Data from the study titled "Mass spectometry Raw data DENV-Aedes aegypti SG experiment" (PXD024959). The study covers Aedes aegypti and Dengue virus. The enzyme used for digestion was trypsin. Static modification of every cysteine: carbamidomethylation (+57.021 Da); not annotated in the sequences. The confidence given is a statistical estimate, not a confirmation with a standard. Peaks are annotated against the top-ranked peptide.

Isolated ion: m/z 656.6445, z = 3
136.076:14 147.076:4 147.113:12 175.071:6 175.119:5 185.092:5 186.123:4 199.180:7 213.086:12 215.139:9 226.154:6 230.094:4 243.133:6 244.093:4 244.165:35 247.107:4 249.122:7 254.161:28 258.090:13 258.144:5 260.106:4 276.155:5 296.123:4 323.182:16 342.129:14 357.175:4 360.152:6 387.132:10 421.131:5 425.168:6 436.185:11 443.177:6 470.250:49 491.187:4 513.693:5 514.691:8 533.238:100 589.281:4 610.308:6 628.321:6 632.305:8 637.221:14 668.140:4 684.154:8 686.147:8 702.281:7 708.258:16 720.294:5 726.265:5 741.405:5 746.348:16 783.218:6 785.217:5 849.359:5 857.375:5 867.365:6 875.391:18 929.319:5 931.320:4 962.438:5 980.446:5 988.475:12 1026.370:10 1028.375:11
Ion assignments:
147.113 y1 +K
276.155 y2 +E
436.185 y3 +C
533.238 y4 +P
632.305 y5 +V
746.348 y6 +N
875.391 y7 +E
988.475 y8 +L
175.071 b2 +SS
360.152 b4 +GQ
491.187 b5 +M
720.294 b7 +QT
867.365 b8 +F
980.446 b9 +L
258.144 y2-18
857.375 y7-18
702.281 b7-18
849.359 b8-18
962.438 b9-18
147.076 a2
357.175 int(LEN)
387.132 int(PCE)
Leading candidate: SSGQMQTFLLENVPCEK
Posterior probability: 0.99
Theoretical neutral mass: 1966.9128 Da | Precursor mass error: -0.6 ppm | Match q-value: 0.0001 | Taxon: Aedes aegypti